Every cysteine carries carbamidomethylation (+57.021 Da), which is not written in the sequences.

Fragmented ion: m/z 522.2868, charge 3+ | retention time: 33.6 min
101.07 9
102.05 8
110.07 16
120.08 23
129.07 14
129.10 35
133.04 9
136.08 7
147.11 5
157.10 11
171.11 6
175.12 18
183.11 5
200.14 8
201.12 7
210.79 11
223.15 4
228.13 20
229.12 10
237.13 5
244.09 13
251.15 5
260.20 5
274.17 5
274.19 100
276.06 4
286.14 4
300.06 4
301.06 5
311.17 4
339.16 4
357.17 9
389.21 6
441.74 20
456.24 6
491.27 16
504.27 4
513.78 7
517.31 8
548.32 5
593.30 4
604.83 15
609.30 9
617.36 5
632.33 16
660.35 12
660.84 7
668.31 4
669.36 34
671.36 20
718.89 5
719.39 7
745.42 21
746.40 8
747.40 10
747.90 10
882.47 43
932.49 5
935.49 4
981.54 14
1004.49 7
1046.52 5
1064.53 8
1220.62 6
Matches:
1. AGVENLVHIDKDVR (very strong)
PTMs: none
Formula: C67H113N21O22
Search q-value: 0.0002
From protein: Alpha-adducin-like (LOC116291292, A0A6P8HNR1)
Measured neutral mass: 1563.839 Da
Order taken from the database: N5-L6
Peak labels: 101.07 (a2) | 102.05 (immonium E) | 110.07 (immonium H) | 129.07 (b2) | 129.10 (internal GV-28) | 157.10 (internal GV) | 175.12 (y1) | 200.14 (a3) | 201.12 (internal VE-28) | 223.15 (internal HI-28) | 228.13 (b3) | 229.12 (internal VE) | 237.13 (internal VH) | 244.09 (internal EN) | 251.15 (internal HI) | 274.19 (y2) | 286.14 (internal GVE) | 339.16 (b4-18) | 357.17 (b4) | 389.21 (y3) | 441.74 (y7(2+)) | 456.24 (internal VENL) | 491.27 (y8(2+)) | 517.31 (y4) | 604.83 (y10(2+)) | 632.33 (y5) | 660.35 (y11-18(2+)) | 660.84 (y11-17(2+)) | 669.36 (y11(2+)) | 718.89 (y12(2+)) | 719.39 (y12(2+) isotope) | 745.42 (y6) | 747.40 (y13(2+)) | 747.90 (y13(2+) isotope) | 882.47 (y7) | 981.54 (y8)

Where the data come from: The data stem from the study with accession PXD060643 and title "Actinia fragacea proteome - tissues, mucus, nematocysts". Origin (species): Actinia fragacea. Experimental condition: extract: SDT buffer protein extract, trypsin digest. The digest was prepared with trypsin. Data were collected on Q Exactive HF.